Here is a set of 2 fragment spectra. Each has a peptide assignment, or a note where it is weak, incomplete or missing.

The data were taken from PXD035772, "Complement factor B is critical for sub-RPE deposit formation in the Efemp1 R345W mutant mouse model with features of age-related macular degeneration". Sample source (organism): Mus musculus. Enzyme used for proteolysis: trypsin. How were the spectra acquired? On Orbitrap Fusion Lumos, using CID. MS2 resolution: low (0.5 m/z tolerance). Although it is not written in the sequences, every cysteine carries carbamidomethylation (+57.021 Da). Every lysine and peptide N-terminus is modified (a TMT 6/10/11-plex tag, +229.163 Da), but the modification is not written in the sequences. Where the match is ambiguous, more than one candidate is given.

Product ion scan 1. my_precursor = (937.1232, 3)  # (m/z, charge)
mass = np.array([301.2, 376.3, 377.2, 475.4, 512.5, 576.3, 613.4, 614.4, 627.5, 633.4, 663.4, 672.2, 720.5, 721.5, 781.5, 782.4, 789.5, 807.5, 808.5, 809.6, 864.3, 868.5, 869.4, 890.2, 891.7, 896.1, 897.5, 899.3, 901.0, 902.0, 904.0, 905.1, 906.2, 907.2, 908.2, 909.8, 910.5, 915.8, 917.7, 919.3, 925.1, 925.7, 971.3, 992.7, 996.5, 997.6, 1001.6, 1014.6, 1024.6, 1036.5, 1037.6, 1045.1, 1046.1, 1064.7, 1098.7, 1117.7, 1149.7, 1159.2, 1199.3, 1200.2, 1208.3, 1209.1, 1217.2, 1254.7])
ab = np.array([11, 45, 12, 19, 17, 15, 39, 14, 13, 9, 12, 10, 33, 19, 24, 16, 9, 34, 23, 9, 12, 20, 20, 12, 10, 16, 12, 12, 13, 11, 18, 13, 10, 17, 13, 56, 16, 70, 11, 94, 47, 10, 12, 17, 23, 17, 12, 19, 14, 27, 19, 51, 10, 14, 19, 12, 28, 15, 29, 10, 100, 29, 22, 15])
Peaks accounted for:
301.2 → b1
376.3 → y1
377.2 → y1 M+1
475.4 → y2
576.3 → y3
613.4 → b4
614.4 → b4 M+1
633.4 → b12-18(2+)
663.4 → y4
720.5 → y5
721.5 → y5 M+1
781.5 → b6
782.4 → b6 M+1
789.5 → y6-18
807.5 → y6
808.5 → y6 M+1
868.5 → b7
996.5 → b9
997.6 → b9 M+1
1036.5 → y8
1037.6 → y8 M+1
1117.7 → b22(2+)
1149.7 → y22(2+)
1159.2 → b23-18(2+)
Matches:
- APNTPASGAN[+0.9840]GDGSMSQTQSGSTVK (likely, 80%)
- APNTPASGANGDGSMSQ[+0.9840]TQSGSTVK (unlikely, 5%)
- something else (unlikely, 15%)
Localization is not certain.
Protein's organism: Achromobacter lyticus

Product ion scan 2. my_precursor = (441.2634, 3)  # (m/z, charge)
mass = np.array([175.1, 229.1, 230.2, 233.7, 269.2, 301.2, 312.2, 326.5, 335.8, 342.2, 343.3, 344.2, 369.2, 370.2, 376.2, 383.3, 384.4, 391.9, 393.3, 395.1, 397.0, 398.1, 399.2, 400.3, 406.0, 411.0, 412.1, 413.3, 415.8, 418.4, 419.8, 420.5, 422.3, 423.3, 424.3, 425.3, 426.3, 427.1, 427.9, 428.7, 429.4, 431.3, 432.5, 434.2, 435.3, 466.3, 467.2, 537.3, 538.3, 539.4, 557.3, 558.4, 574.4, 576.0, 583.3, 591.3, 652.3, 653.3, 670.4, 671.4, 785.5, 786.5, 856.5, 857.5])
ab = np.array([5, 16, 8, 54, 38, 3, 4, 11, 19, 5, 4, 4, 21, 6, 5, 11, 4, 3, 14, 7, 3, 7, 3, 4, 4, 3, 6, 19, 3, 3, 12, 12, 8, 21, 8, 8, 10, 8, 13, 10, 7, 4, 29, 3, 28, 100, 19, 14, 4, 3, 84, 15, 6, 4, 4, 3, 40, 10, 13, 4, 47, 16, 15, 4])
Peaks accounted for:
175.1 → y1
233.7 → y4(2+)
269.2 → y5(2+)
312.2 → y2
335.8 → b4(2+)
369.2 → y3
370.2 → y3 M+1
383.3 → y7(2+)
393.3 → b5(2+)
419.8 → b6-18(2+)
426.3 → b2-18
435.3 → precursor-18(3+)
466.3 → y4
467.2 → y4 M+1
537.3 → y5
538.3 → y5 M+1
557.3 → b3
558.4 → b3 M+1
574.4 → b9(2+)
652.3 → y6
653.3 → y6 M+1
670.4 → b4
671.4 → b4 M+1
785.5 → b5
786.5 → b5 M+1
856.5 → b6
857.5 → b6 M+1
Matches:
- ITIIDAPGHR (confident, 99%)
Molecular formula: C56[13C]4H101N16[15N]O16
Calculated mass: 1320.7717 Da
Error: -2.5 ppm
Protein's organism: Mus musculus
Specificity: one end was not made by the enzyme